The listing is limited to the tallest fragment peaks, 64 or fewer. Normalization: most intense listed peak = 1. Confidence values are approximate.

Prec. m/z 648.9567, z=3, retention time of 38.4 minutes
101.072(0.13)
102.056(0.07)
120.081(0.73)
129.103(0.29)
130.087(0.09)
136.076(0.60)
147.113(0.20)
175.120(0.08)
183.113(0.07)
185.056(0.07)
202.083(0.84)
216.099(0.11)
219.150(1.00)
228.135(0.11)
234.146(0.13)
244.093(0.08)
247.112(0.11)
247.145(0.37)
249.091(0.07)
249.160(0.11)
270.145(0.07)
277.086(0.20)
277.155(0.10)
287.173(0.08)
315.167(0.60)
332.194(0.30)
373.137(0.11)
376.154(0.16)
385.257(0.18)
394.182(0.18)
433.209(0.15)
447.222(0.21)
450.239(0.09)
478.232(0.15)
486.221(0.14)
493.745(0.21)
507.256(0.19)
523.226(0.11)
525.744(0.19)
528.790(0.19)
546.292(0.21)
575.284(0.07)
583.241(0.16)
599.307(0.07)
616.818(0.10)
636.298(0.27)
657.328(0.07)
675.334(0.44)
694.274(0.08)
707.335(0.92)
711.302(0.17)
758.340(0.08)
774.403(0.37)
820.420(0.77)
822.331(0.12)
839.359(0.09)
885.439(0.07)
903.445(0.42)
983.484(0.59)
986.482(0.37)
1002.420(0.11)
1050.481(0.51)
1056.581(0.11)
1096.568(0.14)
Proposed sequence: INEELESQYQQSM(ox)DSK
Est. probability: 0.90
Calculated mass: 1943.8419 Da
Precursor error: +3.3 ppm
Measured neutral mass: 1943.848 Da
Residues whose order the peaks leave open: I1-N2, E6-Q8, S12-D14
Explained peaks: 101.072 -> immonium Q, 102.056 -> immonium E, 129.103 -> y(1)-H2O, 130.087 -> y(1)-NH3, 136.076 -> immonium Y, 147.113 -> y(1), 228.135 -> b(2), 234.146 -> y(2), 486.221 -> b(4), 583.241 -> y(5), 599.307 -> b(5), 694.274 -> y(6)-NH3, 711.302 -> y(6), 822.331 -> y(7)-NH3, 839.359 -> y(7), 1002.420 -> y(8)
Likely also present: FVM(ox)EVEVDGQK [z=2] - 247.145 -> b(2), 332.194 -> y(3), 394.182 -> b(3), 447.222 -> y(4), 523.226 -> b(4), 546.292 -> y(5), 675.334 -> y(6), 774.403 -> y(7), 903.445 -> y(8), 1050.481 -> y(9)

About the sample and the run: Derived from Homo sapiens. Sample conditions: strain: U-2 OS; material: cells. Digested with trypsin. The fragmentation method was HCD, and the measurements were made on Q Exactive HF.